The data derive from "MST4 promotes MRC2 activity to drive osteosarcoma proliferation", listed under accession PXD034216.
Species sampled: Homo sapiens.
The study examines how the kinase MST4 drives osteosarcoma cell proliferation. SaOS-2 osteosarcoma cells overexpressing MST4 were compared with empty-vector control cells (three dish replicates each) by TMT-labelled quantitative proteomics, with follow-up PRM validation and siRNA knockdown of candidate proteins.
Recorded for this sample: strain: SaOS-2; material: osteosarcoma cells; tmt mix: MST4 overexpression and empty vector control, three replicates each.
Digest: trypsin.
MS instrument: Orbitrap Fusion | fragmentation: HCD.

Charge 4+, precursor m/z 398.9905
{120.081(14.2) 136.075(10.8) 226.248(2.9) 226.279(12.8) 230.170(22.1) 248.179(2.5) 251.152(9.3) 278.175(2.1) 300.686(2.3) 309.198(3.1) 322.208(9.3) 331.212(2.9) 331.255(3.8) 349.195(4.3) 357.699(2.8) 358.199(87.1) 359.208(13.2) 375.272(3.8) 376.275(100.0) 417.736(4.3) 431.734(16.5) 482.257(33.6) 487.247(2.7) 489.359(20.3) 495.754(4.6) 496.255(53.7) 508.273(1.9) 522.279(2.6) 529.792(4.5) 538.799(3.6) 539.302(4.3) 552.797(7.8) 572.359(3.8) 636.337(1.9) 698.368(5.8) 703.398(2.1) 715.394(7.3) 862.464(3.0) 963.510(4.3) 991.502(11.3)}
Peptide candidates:
1. [+229.1629]-RDVDFELIK[+229.1629] | very high
PTMs: a TMT 6/10/11-plex tag on the N-terminus and a TMT 6/10/11-plex tag on K9 | Molecular formula: C67[13C]8H123N15[15N]2O20 | Intensity explained: 73% | Cleavages seen: 7 of 8 | Species: Homo sapiens | Measured neutral mass: 1591.933 Da | Residues the ladder does not order: R1-D2
Peak assignments: 376.275 -> y1; 358.199 -> b4++; 496.255 -> b6++; 230.170 -> intact tag; 489.359 -> y2; 431.734 -> b5++; 120.081 -> imm. F; 991.502 -> b6; 251.152 -> b2++; 552.797 -> b7++; 715.394 -> b4; 698.368 -> b4-NH3; 349.195 -> b4-H2O++; 963.510 -> a6; 862.464 -> b5; 487.247 -> b6-H2O++; 300.686 -> b3++